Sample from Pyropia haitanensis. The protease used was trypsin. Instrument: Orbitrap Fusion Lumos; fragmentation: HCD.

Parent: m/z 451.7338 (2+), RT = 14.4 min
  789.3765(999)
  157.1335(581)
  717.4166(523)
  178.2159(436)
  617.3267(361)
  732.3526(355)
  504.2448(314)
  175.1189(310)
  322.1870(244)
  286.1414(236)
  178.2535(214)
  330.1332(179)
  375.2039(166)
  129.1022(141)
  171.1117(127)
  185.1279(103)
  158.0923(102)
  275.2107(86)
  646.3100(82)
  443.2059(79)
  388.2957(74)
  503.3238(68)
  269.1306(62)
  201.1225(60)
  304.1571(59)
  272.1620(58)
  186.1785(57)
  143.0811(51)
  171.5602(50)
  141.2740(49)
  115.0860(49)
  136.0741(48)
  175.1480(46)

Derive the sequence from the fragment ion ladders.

The precursor is at m/z 451.7338, its charge is 2+, and its neutral mass is 901.453 Da.

The y series goes from the C-terminus, and its starting value is water plus a proton (19.018):
y1 175.1189: +156.1011 = R
y2 304.1571: +129.0382 = E
y3 375.2039: +71.0468 = A
y4 504.2448: +129.0409 = E
y5 617.3267: +113.0819 = L/I
y6 732.3526: +115.0259 = D
y7 789.3765: +57.0239 = G
MH+ exceeds the last y ion by 113.08, corresponding to L/I

b ions in order from the N-terminus, measured from a proton (1.007):
b2 171.1117: +170.1044 = possibly A + V, or G + L/I
b3 286.1414: +115.0297 = D

Calculated mass 901.451 Da; matched peptide LGDLEAER. The steps do not tell L from I, so the letters chosen there are not shown by the ladders.

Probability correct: 99%
Assigned peaks: 158.0923 [y1-NH3]; 171.1117 [b2]; 175.1189 [y1]; 286.1414 [b3]; 304.1571 [y2]; 330.1332 [internal EAE]; 375.2039 [y3]; 504.2448 [y4]; 617.3267 [y5]; 732.3526 [y6]; 789.3765 [y7]